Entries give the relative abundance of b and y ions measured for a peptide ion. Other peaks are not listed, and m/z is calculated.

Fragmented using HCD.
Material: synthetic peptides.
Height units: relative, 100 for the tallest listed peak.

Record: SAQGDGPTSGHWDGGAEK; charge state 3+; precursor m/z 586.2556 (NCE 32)
147.113;27 = y(1)
159.076;52 = b(2)
276.155;11 = y(2)
287.135;9 = b(3)
344.156;3 = b(4)
347.193;6 = y(3)
404.214;5 = y(4)
450.204;14 = y(8) 2+
459.183;3 = b(5)
461.235;38 = y(5)
478.715;16 = y(9) 2+
522.231;38 = y(10) 2+
572.755;22 = y(11) 2+
576.262;24 = y(6)
621.281;49 = y(12) 2+
649.792;98 = y(13) 2+
707.305;28 = y(14) 2+
735.816;100 = y(15) 2+
762.342;38 = y(7)
799.845;11 = y(16) 2+
899.401;17 = y(8)
956.422;26 = y(9)
1043.454;22 = y(10)
1144.502;7 = y(11)
1241.555;3 = y(12)
1298.576;3 = y(13)

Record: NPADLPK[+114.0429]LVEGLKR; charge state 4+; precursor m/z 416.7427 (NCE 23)
175.119;1 = y(1)
212.103;4 = b(2)
237.163;5 = y(4) 2+
283.140;1 = b(3)
301.685;3 = y(5) 2+
303.214;1 = y(2)
351.219;14 = y(6) 2+
352.889;2 = y(8) 3+
385.240;100 = y(9) 3+
398.167;12 = b(4)
407.761;41 = y(7) 2+
422.935;21 = y(10) 3+
425.725;2 = b(7) 2+
461.277;3 = y(11) 3+
473.319;4 = y(4)
484.956;10 = y(12) 3+
511.251;7 = b(5)
517.307;46 = y(13) 3+
528.830;12 = y(8) 2+
577.356;21 = y(9) 2+
602.362;6 = y(5)
633.898;3 = y(10) 2+
691.412;3 = y(11) 2+
701.430;2 = y(6)
726.930;3 = y(12) 2+

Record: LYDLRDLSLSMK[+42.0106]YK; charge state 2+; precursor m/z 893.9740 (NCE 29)
147.113;23 = y(1)
310.176;46 = y(2)
392.182;3 = b(3)
480.282;27 = y(3)
611.322;5 = y(4)
698.387;100 = y(11) 2+
739.390;6 = b(12) 2+
755.900;11 = y(12) 2+
776.394;11 = b(6)
811.438;4 = y(6)
889.478;6 = b(7)
898.470;6 = y(7)
1011.554;4 = y(8)
1089.594;16 = b(9)
1126.581;4 = y(9)
1176.626;14 = b(10)
1307.666;21 = b(11)
1477.772;27 = b(12)
1640.835;12 = b(13)

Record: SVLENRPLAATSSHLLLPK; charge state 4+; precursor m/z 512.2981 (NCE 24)
187.108;14 = b(2)
244.166;4 = y(2)
300.192;1 = b(3)
498.298;1 = y(9) 2+
539.986;6 = y(15) 3+
569.335;1 = y(11) 2+
583.000;17 = y(16) 3+
620.695;100 = y(17) 3+
809.475;4 = y(15) 2+

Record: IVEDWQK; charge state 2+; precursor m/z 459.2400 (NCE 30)
147.113;4 = y(1)
213.160;27 = b(2)
275.171;13 = y(2)
402.698;2 = y(6) 2+
461.251;23 = y(3)
576.278;17 = y(4)
705.320;100 = y(5)
804.389;52 = y(6)

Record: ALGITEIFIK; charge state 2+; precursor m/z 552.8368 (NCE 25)
147.113;5 = y(1)
185.128;46 = b(2)
242.150;22 = b(3)
260.197;3 = y(2)
355.234;10 = b(4)
375.723;2 = y(6) 2+
407.265;5 = y(3)
432.265;2 = y(7) 2+
456.282;2 = b(5)
460.776;1 = y(8) 2+
517.318;9 = y(9) 2+
520.349;4 = y(4)
649.392;7 = y(5)
750.440;59 = y(6)
845.477;1 = b(8)
863.524;8 = y(7)
920.545;100 = y(8)

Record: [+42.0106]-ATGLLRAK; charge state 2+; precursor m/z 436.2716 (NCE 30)
147.113;6 = y(1)
215.103;10 = b(2)
218.150;4 = y(2)
272.124;21 = b(3)
300.713;7 = y(5) 2+
329.224;28 = y(6) 2+
363.219;2 = b(7) 2+
374.251;15 = y(3)
379.748;100 = y(7) 2+
385.208;5 = b(4)
487.335;52 = y(4)
600.419;25 = y(5)
654.393;4 = b(6)
657.441;63 = y(6)
725.430;4 = b(7)
758.488;21 = y(7)

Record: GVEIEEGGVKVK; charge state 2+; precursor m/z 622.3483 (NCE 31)
147.113;17 = y(1)
157.097;67 = b(2)
246.181;13 = y(2)
286.140;83 = b(3)
374.276;13 = y(3)
399.224;11 = b(4)
423.240;3 = y(8) 2+
473.345;3 = y(4)
479.782;16 = y(9) 2+
528.266;6 = b(5)
530.366;8 = y(5)
544.303;34 = y(10) 2+
587.388;40 = y(6)
593.838;4 = y(11) 2+
657.309;3 = b(6)
714.330;3 = b(7)
716.430;54 = y(7)
771.352;3 = b(8)
845.473;100 = y(8)
870.420;5 = b(9)
958.557;54 = y(9)
998.515;2 = b(10)
1087.599;38 = y(10)
1097.584;8 = b(11)

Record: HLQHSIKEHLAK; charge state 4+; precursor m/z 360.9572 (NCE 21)
147.113;28 = y(1)
166.121;5 = y(3) 2+
218.150;19 = y(2)
234.650;18 = y(4) 2+
251.150;29 = b(2)
258.638;61 = b(4) 2+
282.164;2 = b(7) 3+
299.171;3 = y(5) 2+
302.154;38 = b(5) 2+
309.187;17 = y(8) 3+
325.179;2 = b(8) 3+
331.234;32 = y(3)
354.873;20 = y(9) 3+
363.219;30 = y(6) 2+
370.865;52 = b(9) 3+
379.209;24 = b(3)
397.560;10 = y(10) 3+
408.560;38 = b(10) 3+
419.761;36 = y(7) 2+
422.743;3 = b(7) 2+
432.239;61 = b(11) 3+
435.254;45 = y(11) 3+
463.277;100 = y(8) 2+
468.293;8 = y(4)
487.264;13 = b(8) 2+
516.268;13 = b(4)
531.806;16 = y(9) 2+
555.794;15 = b(9) 2+
597.336;17 = y(5)
725.430;21 = y(6)

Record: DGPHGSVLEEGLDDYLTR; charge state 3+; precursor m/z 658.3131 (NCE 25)
175.119;5 = y(1)
276.167;15 = y(2)
382.190;7 = b(8) 2+
389.251;14 = y(3)
407.167;2 = b(4)
446.712;18 = b(9) 2+
448.230;5 = y(7) 2+
476.740;3 = y(8) 2+
511.233;15 = b(10) 2+
539.744;25 = b(11) 2+
541.262;6 = y(9) 2+
551.221;2 = b(6)
552.314;16 = y(4)
596.286;3 = b(12) 2+
605.783;2 = y(10) 2+
650.289;23 = b(7)
653.799;4 = b(13) 2+
667.341;28 = y(5)
711.313;5 = b(14) 2+
763.373;39 = b(8)
782.368;100 = y(6)
792.844;2 = b(15) 2+
892.416;35 = b(9)
895.452;18 = y(7)
952.473;43 = y(8)
1021.458;15 = b(10)
1078.480;42 = b(11)
1081.516;17 = y(9)
1191.564;2 = b(12)
1210.559;4 = y(10)

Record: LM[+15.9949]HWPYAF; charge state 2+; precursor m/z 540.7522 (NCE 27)
166.086;100 = y(1)
237.123;28 = y(2)
261.127;7 = b(2)
341.163;8 = b(5) 2+
398.186;8 = b(3)
422.694;8 = b(6) 2+
458.213;7 = b(7) 2+
497.239;7 = y(4)
584.265;30 = b(4)
681.318;4 = b(5)
844.381;22 = b(6)
915.418;22 = b(7)